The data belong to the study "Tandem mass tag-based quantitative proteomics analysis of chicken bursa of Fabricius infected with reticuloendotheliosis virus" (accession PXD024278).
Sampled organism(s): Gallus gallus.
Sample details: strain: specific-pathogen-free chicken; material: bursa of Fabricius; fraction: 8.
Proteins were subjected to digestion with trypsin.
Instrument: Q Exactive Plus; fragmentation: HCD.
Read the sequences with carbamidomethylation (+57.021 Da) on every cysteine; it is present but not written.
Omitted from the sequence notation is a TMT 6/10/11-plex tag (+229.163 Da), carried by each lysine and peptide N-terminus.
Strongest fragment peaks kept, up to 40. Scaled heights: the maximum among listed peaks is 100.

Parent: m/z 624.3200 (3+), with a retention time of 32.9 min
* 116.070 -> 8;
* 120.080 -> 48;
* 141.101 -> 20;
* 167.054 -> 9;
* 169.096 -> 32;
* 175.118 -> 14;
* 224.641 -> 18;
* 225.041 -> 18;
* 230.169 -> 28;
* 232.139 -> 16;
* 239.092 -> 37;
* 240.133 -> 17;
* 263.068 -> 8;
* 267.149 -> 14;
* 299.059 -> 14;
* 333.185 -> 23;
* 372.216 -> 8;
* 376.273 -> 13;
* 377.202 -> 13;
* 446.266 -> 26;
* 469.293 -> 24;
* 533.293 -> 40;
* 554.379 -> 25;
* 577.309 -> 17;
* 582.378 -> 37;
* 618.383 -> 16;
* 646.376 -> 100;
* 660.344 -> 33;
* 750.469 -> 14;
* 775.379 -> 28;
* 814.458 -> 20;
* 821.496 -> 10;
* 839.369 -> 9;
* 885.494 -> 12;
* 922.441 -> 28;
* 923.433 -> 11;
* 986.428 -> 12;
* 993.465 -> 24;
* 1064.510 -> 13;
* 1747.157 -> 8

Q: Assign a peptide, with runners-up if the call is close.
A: M[+15.9949]VGLPAAFDM[+15.9949]MLTGR, 95%

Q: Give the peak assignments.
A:
| m/z | ion |
|---|---|
| 120.080 | imm F |
| 141.101 | int PA-CO |
| 169.096 | int PA |
| 175.118 | y1+ |
| 230.169 | whole tag |
| 232.139 | y2+ |
| 240.133 | int PAA |
| 263.068 | int DM[+15.9949] |
| 333.185 | y3+ |
| 377.202 | b1+ |
| 446.266 | y4+ |
| 469.293 | b3-CH4SO+ |
| 533.293 | b3+ |
| 577.309 | y5+ |
| 582.378 | b4-CH4SO+ |
| 618.383 | a4+ |
| 646.376 | b4+ |
| 660.344 | y6-CH4SO+ |
| 750.469 | b6-CH4SO+ |
| 814.458 | b6+ |
| 839.369 | y7+ |
| 885.494 | b7+ |
| 922.441 | y8-CH4SO+ |
| 986.428 | y8+ |
| 1064.510 | y10-CH4SO+ |

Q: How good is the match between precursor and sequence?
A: With a calculated m/z of 624.3191, the error comes to +1.5 ppm.

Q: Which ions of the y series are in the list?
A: y1, y2, y3, y4, y5, y7 and y8.